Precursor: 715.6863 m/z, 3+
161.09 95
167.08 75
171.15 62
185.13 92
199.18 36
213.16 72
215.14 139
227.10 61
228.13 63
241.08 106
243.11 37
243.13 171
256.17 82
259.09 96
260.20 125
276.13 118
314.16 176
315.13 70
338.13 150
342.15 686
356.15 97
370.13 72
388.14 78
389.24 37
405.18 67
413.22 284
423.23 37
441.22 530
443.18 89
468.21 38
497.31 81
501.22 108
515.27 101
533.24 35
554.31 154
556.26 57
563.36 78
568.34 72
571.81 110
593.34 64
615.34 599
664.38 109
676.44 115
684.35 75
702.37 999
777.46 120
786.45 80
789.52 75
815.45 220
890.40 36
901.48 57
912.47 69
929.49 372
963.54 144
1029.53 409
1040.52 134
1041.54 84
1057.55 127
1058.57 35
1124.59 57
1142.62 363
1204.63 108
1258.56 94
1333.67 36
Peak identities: 260.20: y2 +LK; 389.24: y3 +E; 615.34: y5 +PE; 702.37: y6 +S; 815.45: y7 +I; 929.49: y8 +N; 1057.55: y9 +Q; 1204.63: y10 +F; 1333.67: y11 +E; 342.15: b3 +(-17.03)-QMV; 441.22: b4 +V; 554.31: b5 +L; 684.35: y6-H2O; 912.47: y8-NH3; 1040.52: y9-NH3; 314.16: a3; 413.22: a4; 213.16: VL internal; 215.14: LE-CO internal; 227.10: PE internal; 228.13: NI internal; 241.08: EE-H2O internal; 243.11: QN internal; 243.13: LE internal; 259.09: EE internal; 276.13: FQ internal; 338.13: PEE-H2O internal; 356.15: PEE internal; 405.18: EFQ internal; 443.18: SPEE internal; 501.22: LEEE internal
Sequence: (-17.03)-QMVVLEEEFQNISPEELK, near certain
Molecular formula: C95H149N21O33S; Monoisotopic mass: 2144.0347 Da; Precursor error: +1.1 ppm; Protein's organism: Homo sapiens; Observed mass: 2144.037 Da

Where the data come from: Material from Homo sapiens was analysed. Experimental condition: material: peripheral blood mononuclear cell nuclear extract; treatment: none (nuclear proteome); extract: nuclear extract, FASP digest; method: label-free, SAX fractionation; fraction: SAX pH 3. The enzyme used for digestion was trypsin. Fragmented using HCD.